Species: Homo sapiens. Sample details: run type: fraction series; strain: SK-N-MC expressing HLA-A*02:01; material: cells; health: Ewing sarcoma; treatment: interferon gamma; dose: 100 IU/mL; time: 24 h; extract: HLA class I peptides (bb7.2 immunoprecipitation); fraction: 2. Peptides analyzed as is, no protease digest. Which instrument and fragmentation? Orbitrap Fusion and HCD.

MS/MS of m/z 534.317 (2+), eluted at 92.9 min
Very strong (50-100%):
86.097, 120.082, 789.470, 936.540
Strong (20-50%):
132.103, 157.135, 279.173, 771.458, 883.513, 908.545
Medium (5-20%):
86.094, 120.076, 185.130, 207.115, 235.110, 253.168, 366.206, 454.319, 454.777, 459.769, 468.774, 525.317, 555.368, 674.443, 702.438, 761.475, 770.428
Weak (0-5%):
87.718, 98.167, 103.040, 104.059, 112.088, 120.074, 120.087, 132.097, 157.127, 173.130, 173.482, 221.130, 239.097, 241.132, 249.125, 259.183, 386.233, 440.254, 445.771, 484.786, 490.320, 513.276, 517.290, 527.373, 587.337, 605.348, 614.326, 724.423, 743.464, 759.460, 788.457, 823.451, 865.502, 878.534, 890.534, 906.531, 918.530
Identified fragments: 86.097: Imm-L/I; 112.088: Imm-R-NH3; 120.082: Imm-F; 132.103: y1; 157.135: a2; 185.130: b2; 207.115: int. FS-CO; 221.130: int. TF-CO; 235.110: int. FS; 249.125: int. TF; 279.173: y2; 366.206: y3; 386.233: b7-H2O++; 454.319: b4; 459.769: b8-H2O++; 468.774: b8++; 513.276: y4; 525.317: precursor-H2O++; 527.373: a5; 555.368: b5; 614.326: y5; 674.443: a6; 702.438: b6; 761.475: a7; 770.428: y6; 771.458: b7-H2O; 789.470: b7; 865.502: y7-H2O; 883.513: y7; 908.545: a8; 918.530: b8-H2O; 936.540: b8
ID: ALLRTFSFL, probability 99%
Mods: none; Formula: C52H82N12O12; Theoretical neutral mass: 1066.6175 Da; Cleavages seen: 7 of 8; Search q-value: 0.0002; Protein match: Ornithine decarboxylase antizyme 1 (OAZ1, P54368); Measured neutral mass: 1066.619 Da